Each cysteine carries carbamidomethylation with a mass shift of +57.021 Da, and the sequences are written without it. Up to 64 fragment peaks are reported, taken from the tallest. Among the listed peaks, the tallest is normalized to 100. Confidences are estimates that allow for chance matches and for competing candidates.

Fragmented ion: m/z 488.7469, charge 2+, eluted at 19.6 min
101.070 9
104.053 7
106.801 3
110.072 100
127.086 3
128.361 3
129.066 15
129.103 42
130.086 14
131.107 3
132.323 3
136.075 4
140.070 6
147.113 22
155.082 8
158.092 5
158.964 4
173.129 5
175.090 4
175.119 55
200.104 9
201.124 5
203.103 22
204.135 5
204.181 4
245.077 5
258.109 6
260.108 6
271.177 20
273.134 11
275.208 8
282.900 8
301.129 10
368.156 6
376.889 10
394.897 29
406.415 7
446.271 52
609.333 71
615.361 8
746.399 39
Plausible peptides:
#1 TEHYSAIR 0.95
Mods: none
Precursor error: +1.9 ppm
Bond coverage: 4 of 7
Precursor neutral mass: 975.479 Da
Peak annotations: {"110.072": "immonium H", "136.075": "immonium Y", "158.092": "y1-NH3", "175.119": "y1", "203.103": "a2", "271.177": "y2-NH3", "273.134": "int. HY-CO", "301.129": "int. HY", "368.156": "b3", "446.271": "y4", "609.333": "y5", "746.399": "y6"}

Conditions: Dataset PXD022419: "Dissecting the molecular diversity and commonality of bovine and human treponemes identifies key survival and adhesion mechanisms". Experimental condition: material: cell pellet. The digesting enzyme was trypsin. Instrument | Q Exactive.